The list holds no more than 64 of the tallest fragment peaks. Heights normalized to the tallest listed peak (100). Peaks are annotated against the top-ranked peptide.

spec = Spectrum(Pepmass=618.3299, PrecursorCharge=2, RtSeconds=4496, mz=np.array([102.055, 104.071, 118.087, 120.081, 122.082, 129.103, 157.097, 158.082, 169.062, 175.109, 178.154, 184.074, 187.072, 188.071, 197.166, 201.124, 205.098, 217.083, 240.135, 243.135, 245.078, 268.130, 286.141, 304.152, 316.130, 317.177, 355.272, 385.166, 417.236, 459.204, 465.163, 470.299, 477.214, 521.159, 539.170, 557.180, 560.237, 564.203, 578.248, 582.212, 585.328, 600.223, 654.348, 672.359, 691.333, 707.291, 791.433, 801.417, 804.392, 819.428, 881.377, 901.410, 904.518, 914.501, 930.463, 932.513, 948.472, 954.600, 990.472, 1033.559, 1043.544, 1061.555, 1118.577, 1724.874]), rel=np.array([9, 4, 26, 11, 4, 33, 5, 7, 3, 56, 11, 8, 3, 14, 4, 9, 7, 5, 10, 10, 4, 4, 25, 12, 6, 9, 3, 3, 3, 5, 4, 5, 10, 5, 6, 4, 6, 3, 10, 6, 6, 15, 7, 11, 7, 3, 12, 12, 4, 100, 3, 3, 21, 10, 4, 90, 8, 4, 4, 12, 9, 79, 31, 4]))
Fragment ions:
m/z 118.087: y1 +V
m/z 175.109: y2 +G
m/z 304.152: y3 +E
m/z 417.236: y4 +I
m/z 355.272: b3 +KIL
m/z 470.299: b4 +D
m/z 585.328: b5 +D
m/z 672.359: b6 +S
m/z 819.428: b7 +F
m/z 932.513: b8 +I
m/z 1061.555: b9 +E
m/z 1118.577: b10 +G
m/z 157.097: y2-H2O
m/z 286.141: y3-H2O
m/z 654.348: b6-H2O
m/z 801.417: b7-H2O
m/z 914.501: b8-H2O
m/z 1043.544: b9-H2O
m/z 791.433: a7
m/z 904.518: a8
m/z 1033.559: a9
m/z 169.062: internal EG-H2O
m/z 187.072: internal EG
m/z 243.135: internal IE
m/z 465.163: internal DDSF
m/z 102.055: imm. E
m/z 120.081: imm. F
Candidate: KILDDSFIEGV
Conf.: confident, 99%
Chemical formula: C56H90N12O19 | Monoisotopic mass: 1234.6445 Da | Precursor error: +0.6 ppm | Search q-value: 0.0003 | Source protein: Palmitoyltransferase ZDHHC6 (ZDHHC6, Q9H6R6)

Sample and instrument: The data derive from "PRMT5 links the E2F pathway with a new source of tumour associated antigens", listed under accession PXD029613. Sampled organism(s): Homo sapiens. Experimental condition: strain: HCT116; material: colon cancer cells. The samples were not digested with a protease. Instrument | Orbitrap Fusion Lumos.